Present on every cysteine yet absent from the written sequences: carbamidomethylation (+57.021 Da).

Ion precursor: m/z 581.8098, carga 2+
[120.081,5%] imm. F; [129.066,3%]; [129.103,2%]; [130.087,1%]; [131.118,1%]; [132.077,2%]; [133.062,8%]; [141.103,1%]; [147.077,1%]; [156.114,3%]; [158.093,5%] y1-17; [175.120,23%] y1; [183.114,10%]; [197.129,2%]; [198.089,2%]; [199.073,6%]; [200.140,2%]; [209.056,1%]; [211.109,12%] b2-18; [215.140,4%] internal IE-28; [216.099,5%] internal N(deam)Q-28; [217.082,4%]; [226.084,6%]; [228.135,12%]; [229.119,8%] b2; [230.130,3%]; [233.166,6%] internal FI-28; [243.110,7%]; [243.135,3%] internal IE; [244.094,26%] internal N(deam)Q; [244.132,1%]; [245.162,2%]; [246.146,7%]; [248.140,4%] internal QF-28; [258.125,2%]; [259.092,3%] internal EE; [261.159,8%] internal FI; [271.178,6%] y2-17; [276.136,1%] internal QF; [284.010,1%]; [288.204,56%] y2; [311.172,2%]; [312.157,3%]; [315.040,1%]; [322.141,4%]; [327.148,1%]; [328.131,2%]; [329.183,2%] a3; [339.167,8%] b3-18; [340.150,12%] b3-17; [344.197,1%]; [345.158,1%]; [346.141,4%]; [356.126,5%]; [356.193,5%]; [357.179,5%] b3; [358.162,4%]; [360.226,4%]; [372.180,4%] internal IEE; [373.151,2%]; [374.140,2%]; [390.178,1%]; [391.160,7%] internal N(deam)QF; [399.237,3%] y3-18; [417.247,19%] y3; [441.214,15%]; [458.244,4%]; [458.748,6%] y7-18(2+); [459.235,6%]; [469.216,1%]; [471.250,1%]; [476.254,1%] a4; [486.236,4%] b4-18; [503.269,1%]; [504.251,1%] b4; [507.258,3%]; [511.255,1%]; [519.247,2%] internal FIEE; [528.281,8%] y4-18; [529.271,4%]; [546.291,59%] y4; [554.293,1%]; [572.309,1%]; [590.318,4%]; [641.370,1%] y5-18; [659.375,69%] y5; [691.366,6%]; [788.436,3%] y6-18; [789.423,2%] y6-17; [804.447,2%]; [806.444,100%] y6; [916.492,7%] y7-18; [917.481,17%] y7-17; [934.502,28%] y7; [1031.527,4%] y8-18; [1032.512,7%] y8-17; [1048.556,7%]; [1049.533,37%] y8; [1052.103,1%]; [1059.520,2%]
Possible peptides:
- IN(deam)QFIEEIR: firm
Mass error: +1.8 ppm; Explained intensity: 75%; Bond coverage: 8 of 8; Source protein: Intraflagellar transport protein 74 homolog (IFT74, Q96LB3); Residues the ladder does not order: none

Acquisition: Sample organism: Homo sapiens. Protein digestion was performed with trypsin. Peptide fragmentation: HCD.